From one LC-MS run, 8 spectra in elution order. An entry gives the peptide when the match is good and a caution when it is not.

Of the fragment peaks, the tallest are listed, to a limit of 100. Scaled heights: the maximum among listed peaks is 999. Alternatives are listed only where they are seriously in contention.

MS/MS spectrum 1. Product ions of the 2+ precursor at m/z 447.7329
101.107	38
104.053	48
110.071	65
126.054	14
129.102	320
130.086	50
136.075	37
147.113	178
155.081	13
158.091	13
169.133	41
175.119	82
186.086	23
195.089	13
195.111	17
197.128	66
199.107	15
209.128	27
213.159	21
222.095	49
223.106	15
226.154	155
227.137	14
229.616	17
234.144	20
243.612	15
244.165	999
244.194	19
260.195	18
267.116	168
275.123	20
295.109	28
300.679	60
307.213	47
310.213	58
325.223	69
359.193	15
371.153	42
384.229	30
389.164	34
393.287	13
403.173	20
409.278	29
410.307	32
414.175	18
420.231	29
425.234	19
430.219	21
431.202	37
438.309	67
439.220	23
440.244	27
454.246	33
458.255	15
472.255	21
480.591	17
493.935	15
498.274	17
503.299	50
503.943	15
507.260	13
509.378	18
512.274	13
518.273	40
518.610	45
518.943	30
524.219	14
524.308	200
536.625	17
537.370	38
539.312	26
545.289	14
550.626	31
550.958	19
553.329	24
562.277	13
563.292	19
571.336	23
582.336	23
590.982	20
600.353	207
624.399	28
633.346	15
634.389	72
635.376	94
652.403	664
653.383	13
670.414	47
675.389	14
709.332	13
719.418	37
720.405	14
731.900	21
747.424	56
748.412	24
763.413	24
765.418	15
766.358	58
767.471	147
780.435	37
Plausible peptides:
* MYPPMKK (0.45)
Ion assignments: 101.107 = immonium K, 104.053 = immonium M, 129.102 = y1-H2O, 130.086 = y1-NH3, 136.075 = immonium Y, 147.113 = y1, 267.116 = a2, 295.109 = b2, 300.679 = y5(2+), 439.220 = precursor-NH3(2+), 503.299 = y4, 600.353 = y5, 763.413 = y6
Probable co-eluting peptide: KPVIVDPK (2+), giving 226.154 = b2, 244.165 = y2, 325.223 = b3, 359.193 = y3, 438.309 = b4, 537.370 = b5, 652.403 = b6, 670.414 = y6

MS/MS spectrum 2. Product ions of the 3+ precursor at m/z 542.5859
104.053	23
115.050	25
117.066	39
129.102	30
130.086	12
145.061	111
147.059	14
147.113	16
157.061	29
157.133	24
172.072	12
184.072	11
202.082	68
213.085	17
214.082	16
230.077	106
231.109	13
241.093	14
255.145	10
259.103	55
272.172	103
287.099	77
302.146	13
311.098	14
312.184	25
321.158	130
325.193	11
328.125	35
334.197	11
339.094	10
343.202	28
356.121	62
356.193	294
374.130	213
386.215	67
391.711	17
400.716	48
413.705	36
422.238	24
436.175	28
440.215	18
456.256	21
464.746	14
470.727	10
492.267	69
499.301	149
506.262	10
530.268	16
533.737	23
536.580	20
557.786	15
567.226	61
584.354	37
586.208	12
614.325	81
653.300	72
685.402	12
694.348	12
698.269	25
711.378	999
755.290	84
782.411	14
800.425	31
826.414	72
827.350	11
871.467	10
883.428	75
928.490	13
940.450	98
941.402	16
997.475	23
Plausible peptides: unknown
Several fragments fit a peptide of similar m/z: SGGGDPDLNPR (2+), giving 145.061 = b2, 202.082 = b3, 259.103 = b4, 272.172 = y2, 374.130 = b5, 386.215 = y3, 499.301 = y4, 586.208 = b7, 614.325 = y5, 711.378 = y6, 883.428 = y8, 940.450 = y9, 997.475 = y10

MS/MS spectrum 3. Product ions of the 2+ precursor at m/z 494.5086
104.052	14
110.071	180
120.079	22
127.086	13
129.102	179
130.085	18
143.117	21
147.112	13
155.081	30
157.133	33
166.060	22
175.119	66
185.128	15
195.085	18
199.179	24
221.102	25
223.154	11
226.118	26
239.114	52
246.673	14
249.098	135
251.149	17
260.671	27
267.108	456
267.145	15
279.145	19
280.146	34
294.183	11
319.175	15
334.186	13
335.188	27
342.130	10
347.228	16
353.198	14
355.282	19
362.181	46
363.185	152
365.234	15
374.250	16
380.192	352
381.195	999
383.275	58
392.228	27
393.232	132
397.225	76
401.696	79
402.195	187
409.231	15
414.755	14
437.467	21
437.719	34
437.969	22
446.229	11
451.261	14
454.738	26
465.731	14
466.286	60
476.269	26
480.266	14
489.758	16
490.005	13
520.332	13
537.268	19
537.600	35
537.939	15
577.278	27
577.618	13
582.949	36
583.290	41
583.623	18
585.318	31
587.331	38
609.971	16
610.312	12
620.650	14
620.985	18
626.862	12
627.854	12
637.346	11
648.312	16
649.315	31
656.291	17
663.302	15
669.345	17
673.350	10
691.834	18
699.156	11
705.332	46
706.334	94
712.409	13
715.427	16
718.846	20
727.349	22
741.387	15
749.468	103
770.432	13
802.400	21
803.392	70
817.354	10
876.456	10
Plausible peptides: no confident match

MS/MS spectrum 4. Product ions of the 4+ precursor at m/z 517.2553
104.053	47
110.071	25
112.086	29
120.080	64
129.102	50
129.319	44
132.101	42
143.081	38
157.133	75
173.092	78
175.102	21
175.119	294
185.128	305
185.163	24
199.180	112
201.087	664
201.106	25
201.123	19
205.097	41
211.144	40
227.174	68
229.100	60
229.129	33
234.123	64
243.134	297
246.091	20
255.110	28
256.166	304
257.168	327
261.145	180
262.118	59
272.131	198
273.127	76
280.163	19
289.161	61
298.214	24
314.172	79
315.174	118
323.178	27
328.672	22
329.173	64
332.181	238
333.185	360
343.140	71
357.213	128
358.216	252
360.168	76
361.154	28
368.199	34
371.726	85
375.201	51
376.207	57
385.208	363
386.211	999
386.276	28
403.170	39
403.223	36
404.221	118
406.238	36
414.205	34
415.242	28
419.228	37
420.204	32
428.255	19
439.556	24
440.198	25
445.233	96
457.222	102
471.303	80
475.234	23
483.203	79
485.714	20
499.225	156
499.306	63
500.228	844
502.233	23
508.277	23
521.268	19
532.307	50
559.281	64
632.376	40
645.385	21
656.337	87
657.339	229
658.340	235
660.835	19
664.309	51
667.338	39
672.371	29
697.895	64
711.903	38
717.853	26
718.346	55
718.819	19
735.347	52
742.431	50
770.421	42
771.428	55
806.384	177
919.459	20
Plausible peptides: no peptide assigned

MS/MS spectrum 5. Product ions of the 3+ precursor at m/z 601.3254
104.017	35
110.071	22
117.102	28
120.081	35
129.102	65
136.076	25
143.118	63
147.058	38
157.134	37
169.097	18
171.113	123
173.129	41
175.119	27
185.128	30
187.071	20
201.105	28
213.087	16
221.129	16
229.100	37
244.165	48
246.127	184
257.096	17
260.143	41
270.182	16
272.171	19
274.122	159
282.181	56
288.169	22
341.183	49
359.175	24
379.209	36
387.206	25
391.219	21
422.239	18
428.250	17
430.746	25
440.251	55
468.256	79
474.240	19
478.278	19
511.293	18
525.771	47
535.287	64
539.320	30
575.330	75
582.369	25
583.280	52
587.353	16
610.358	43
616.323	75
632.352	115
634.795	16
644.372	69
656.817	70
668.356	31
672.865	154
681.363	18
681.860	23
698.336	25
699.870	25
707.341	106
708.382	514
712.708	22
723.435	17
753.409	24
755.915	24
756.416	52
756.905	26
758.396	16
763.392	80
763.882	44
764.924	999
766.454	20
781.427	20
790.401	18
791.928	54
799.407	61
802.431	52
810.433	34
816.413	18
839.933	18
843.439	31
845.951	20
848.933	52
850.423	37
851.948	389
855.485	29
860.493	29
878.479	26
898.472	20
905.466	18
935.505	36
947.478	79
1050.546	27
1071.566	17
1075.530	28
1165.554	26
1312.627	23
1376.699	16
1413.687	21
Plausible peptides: no peptide assigned
Several fragments fit a peptide of similar m/z: VAVPDKVVALTFDDGPHGTLTPR (4+), giving 171.113 = b2, 175.119 = y1, 270.182 = b3, 272.171 = y2, 587.353 = y5, 610.358 = b6, 644.372 = y6, 781.427 = y7, 878.479 = y8, 935.505 = y9, 1165.554 = y11, 1312.627 = y12

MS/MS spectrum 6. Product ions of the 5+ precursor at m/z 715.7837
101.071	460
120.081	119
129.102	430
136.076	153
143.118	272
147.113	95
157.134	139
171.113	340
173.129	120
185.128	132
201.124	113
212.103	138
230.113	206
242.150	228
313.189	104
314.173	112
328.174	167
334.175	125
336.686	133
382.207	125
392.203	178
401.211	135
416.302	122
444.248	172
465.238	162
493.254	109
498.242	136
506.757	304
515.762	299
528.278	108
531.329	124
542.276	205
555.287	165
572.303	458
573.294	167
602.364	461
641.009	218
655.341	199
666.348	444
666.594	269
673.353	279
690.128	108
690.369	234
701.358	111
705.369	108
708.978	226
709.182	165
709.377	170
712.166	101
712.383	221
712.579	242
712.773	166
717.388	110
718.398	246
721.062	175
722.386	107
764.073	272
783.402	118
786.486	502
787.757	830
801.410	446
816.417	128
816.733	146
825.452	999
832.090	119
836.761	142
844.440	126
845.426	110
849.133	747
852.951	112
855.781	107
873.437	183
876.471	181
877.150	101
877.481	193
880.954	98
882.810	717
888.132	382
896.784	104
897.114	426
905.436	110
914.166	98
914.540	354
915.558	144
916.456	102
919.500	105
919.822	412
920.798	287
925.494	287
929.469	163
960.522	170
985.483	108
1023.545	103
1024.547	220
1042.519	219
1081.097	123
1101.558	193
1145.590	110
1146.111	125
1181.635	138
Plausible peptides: no confident match

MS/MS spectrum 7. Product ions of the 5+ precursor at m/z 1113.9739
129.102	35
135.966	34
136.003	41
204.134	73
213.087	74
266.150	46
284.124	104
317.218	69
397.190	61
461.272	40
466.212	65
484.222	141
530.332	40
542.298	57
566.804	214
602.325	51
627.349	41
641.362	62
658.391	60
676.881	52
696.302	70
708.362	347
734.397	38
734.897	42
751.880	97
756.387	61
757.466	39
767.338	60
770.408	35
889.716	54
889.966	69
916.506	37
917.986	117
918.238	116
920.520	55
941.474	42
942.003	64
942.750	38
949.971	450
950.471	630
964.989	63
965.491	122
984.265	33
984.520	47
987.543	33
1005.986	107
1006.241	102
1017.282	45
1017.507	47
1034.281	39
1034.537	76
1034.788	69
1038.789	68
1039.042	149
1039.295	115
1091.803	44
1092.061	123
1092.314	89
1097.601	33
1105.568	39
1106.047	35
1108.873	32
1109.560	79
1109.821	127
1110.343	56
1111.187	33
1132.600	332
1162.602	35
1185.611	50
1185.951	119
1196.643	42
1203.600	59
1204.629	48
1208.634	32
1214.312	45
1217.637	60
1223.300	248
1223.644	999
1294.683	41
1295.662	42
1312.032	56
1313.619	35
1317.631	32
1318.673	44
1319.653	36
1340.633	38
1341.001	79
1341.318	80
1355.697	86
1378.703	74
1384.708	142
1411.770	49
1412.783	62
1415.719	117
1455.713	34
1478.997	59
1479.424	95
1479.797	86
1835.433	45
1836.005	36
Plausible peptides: not identified

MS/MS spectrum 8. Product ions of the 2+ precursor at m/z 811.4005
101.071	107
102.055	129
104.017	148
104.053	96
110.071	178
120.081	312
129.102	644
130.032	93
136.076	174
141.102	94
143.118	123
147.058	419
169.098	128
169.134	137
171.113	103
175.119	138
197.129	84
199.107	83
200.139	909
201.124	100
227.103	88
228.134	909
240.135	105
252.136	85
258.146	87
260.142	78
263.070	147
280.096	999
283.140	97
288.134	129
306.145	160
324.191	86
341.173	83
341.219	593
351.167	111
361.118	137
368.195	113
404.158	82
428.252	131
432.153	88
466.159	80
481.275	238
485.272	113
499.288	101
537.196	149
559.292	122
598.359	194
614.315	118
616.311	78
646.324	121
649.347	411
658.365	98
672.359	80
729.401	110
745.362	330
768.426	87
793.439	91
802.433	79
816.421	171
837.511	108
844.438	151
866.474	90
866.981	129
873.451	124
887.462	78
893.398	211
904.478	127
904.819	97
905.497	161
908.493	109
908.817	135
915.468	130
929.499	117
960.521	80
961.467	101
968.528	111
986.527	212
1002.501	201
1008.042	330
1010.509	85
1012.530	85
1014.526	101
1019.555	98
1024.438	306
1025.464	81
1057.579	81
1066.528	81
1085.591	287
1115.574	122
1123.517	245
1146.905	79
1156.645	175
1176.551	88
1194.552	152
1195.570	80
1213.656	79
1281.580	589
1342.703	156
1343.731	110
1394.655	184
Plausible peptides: none found

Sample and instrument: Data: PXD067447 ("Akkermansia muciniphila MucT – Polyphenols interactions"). The sample was sourced from Akkermansia muciniphila ATCC BAA-835. Cell pellets lysed by sonication in Tris buffer, proteins reduced, alkylated and trypsin digested; peptides analysed by nanoLC-MS/MS on an nLC1000 with an Orbitrap Exploris 480. Sample conditions: strain: MucT (ATCC BAA-835); material: cells; medium: basal medium; treatment: vehicle control; time: 21 h. The peptides result from digestion with trypsin. Setup: Orbitrap Exploris 480, HCD.